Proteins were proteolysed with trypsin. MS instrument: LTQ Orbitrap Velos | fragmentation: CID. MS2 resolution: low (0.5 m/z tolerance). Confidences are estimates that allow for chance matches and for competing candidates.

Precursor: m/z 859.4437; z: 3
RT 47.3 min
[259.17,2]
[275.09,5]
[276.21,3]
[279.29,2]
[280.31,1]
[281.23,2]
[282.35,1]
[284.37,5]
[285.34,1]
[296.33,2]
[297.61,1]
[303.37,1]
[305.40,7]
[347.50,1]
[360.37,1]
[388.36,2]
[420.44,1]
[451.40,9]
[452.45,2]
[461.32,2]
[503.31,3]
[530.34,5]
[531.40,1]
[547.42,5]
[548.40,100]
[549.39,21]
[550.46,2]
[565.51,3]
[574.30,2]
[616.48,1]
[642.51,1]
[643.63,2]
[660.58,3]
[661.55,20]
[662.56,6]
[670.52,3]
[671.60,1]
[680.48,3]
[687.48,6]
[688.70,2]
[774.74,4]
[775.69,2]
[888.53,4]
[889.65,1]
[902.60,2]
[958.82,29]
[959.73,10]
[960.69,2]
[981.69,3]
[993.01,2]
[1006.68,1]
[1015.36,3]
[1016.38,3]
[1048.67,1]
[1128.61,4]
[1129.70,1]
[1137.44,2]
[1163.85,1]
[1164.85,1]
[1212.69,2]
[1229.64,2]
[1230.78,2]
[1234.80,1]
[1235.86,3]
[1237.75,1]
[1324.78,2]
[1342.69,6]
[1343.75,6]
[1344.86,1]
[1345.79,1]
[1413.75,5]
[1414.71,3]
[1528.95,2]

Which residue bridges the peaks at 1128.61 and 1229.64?
The observed gap, 101.03, agrees with the residue mass of threonine (T), 101.05.

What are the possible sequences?
#1 (itraq8)-FLDGDEM(ox)TLADC(cam)NLLPK(itraq8) (very strong)

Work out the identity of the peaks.
m/z 451.40: y1
m/z 530.34: y2-H2O
m/z 531.40: y2-H2O+i
m/z 547.42: b2-H2O
m/z 548.40: y2
m/z 549.39: y2+i
m/z 565.51: b2
m/z 661.55: y3
m/z 662.56: y3+i
m/z 680.48: b3
m/z 774.74: y4
m/z 775.69: y4+i
m/z 888.53: y5
m/z 889.65: y5+i
m/z 958.82: b14²⁺
m/z 981.69: b6
m/z 1128.61: b7
m/z 1129.70: b7+i
m/z 1229.64: b8
m/z 1230.78: b8+i
m/z 1234.80: y8
m/z 1342.69: b9
m/z 1343.75: b9+i
m/z 1413.75: b10
m/z 1414.71: b10+i

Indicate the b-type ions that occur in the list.
b2, b3, b6, b7, b8, b9, b10 and b14.

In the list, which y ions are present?
y1, y2, y3, y4, y5 and y8.